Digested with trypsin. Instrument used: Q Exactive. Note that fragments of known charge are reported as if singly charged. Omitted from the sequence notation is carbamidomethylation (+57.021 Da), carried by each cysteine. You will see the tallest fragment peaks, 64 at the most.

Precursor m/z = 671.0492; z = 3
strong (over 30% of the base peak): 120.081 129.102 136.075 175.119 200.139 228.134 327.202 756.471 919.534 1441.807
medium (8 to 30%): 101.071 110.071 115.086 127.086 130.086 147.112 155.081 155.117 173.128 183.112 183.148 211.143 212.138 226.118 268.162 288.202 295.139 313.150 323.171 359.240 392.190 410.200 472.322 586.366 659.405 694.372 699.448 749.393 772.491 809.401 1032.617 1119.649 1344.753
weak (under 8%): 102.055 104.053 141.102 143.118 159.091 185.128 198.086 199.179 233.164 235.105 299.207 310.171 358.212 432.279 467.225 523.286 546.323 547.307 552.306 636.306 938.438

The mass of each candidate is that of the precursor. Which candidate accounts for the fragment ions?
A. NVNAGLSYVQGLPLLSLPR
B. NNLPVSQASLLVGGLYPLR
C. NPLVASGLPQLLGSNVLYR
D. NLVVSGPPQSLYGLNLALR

Choice D (NLVVSGPPQSLYGLNLALR). Matched b and y ions per candidate: 1 for A, 2 for B, 1 for C and 14 for D.

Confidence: confident
Matched peaks: 175.119: y1 | 288.202: y2 | 359.240: y3 | 472.322: y4 | 586.366: y5 | 699.448: y6 | 756.471: y7 | 919.534: y8 | 1032.617: y9 | 1119.649: y10 | 1344.753: y12 | 1441.807: y13 | 228.134: b2 | 327.202: b3 | 200.139: a2 | 299.207: a3 | 127.086: internal GP-CO | 155.081: internal GP | 185.128: internal LA | 226.118: internal PQ | 295.139: internal PQS-H2O | 313.150: internal PQS | 323.171: internal PPQ | 410.200: internal PPQS | 523.286: internal PPQSL | 101.071: imm. Q | 136.075: imm. Y